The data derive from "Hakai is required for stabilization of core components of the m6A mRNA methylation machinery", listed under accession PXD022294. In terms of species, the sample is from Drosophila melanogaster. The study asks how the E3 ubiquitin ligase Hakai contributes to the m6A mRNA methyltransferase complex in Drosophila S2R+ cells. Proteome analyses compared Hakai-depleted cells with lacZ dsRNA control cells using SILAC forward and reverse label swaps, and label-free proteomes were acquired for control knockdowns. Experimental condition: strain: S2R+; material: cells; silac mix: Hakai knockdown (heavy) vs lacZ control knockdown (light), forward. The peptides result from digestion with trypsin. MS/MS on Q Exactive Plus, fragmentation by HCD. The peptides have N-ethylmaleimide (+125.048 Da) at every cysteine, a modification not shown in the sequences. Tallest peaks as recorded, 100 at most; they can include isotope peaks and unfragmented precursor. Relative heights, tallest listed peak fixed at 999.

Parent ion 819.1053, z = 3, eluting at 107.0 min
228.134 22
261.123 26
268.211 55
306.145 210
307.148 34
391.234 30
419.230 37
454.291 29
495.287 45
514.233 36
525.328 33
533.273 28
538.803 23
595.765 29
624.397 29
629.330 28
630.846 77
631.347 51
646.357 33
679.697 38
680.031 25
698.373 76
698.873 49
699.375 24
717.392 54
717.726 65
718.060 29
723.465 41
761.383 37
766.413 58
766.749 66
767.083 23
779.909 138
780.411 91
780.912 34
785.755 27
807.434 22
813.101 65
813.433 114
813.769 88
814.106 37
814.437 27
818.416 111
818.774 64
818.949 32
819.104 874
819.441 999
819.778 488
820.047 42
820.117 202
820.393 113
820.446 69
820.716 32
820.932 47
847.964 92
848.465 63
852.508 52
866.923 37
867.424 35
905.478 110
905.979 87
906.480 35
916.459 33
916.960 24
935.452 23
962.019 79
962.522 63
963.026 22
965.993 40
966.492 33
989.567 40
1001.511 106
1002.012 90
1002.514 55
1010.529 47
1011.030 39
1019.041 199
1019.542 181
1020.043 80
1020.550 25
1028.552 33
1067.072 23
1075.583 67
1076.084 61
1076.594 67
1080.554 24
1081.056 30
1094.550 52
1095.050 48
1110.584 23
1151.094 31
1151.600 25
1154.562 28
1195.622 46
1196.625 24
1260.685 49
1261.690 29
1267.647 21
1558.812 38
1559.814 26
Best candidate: TGFINLDK[Label:13C(6)15N(2)]PSNPSSHEVVAWIK[Label:13C(6)15N(2)]
Estimated probability: 99%
PTMs: a heavy SILAC label on K8 and a heavy SILAC label on K22
Calculated mass: 2454.2878 Da
Mass error: +2.5 ppm
Intensity explained: 86%
Cleavages seen: 17 of 21
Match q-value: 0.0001
Residues the ladder does not order: T1-G2, P9-N11, P12-S13
Peak assignments: {"268.211": "y2", "454.291": "y3", "525.328": "y4", "624.397": "y5", "723.465": "y6", "852.508": "y7", "989.567": "y8", "495.287": "y8(2+)", "538.803": "y9(2+)", "1260.685": "y11", "630.846": "y11(2+)", "1558.812": "y14", "779.909": "y14(2+)", "847.964": "y15(2+)", "905.478": "y16(2+)", "962.019": "y17(2+)", "1019.041": "y18(2+)", "1075.583": "y19(2+)", "717.392": "y19(3+)", "766.413": "y20(3+)", "306.145": "b3", "419.230": "b4", "533.273": "b5", "646.357": "b6", "761.383": "b7", "1195.622": "b11", "866.923": "b16(2+)", "916.459": "b17(2+)", "965.993": "b18(2+)", "1001.511": "b19(2+)", "1094.550": "b20(2+)", "1151.094": "b21(2+)", "1010.529": "y18-17(2+)", "1067.072": "y19-17(2+)", "629.330": "b6-17", "391.234": "a4", "813.101": "prec-18(3+)", "813.433": "prec-17(3+)", "819.104": "prec(3+)", "228.134": "IN internal", "307.148": "b3 isotope", "631.347": "y11(2+) isotope", "717.726": "y19(3+) isotope", "718.060": "y19(3+) 2nd isotope", "766.749": "y20(3+) isotope", "767.083": "y20(3+) 2nd isotope", "780.411": "y14(2+) isotope", "780.912": "y14(2+) 2nd isotope", "813.769": "prec-17(3+) isotope", "814.106": "prec-17(3+) 2nd isotope", "814.437": "prec-17(3+) 3rd isotope", "819.441": "prec(3+) isotope", "819.778": "prec(3+) 2nd isotope", "820.117": "prec(3+) 3rd isotope", "848.465": "y15(2+) isotope", "867.424": "b16(2+) isotope", "905.979": "y16(2+) isotope", "906.480": "y16(2+) 2nd isotope", "916.960": "b17(2+) isotope", "962.522": "y17(2+) isotope", "963.026": "y17(2+) 2nd isotope", "966.492": "b18(2+) isotope", "1002.012": "b19(2+) isotope", "1002.514": "b19(2+) 2nd isotope", "1011.030": "y18-17(2+) isotope", "1019.542": "y18(2+) isotope", "1020.043": "y18(2+) 2nd isotope", "1020.550": "y18(2+) 3rd isotope", "1076.084": "y19(2+) isotope", "1076.594": "y19(2+) 2nd isotope", "1095.050": "b20(2+) isotope", "1151.600": "b21(2+) isotope", "1196.625": "b11 isotope", "1261.690": "y11 isotope", "1559.814": "y14 isotope"}